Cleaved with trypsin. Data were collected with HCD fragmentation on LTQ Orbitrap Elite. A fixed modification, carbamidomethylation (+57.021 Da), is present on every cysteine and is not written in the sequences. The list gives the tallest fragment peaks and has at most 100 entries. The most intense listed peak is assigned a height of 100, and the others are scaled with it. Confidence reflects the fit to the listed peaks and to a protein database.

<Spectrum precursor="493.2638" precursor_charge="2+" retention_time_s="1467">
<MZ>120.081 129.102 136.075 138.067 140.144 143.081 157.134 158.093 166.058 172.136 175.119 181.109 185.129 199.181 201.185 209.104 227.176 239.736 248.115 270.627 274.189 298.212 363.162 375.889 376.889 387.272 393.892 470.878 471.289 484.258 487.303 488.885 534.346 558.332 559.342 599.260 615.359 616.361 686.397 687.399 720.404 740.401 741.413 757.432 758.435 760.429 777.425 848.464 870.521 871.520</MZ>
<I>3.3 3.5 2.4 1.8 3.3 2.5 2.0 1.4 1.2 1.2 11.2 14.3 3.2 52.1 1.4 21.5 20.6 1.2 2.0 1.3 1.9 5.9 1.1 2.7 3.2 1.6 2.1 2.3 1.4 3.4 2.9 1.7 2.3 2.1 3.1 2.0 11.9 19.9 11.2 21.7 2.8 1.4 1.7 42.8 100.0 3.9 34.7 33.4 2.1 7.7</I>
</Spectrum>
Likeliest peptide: HAGGEFVLR
Confidence: 0.99
Modified residues: none
Elemental formula: C44H68N14O12
Calculated monoisotopic mass: 984.5141 Da
Matched intensity: 28%
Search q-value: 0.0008
Measured neutral mass: 984.513 Da
Peaks accounted for: 120.081: imm(F); 158.093: y1-NH3; 175.119: y1; 181.109: a2; 209.104: b2; 248.115: b3-H2O; 387.272: y3; 484.258: p-H2O++; 534.346: y4; 599.260: b6; 720.404: y6; 777.425: y7; 848.464: y8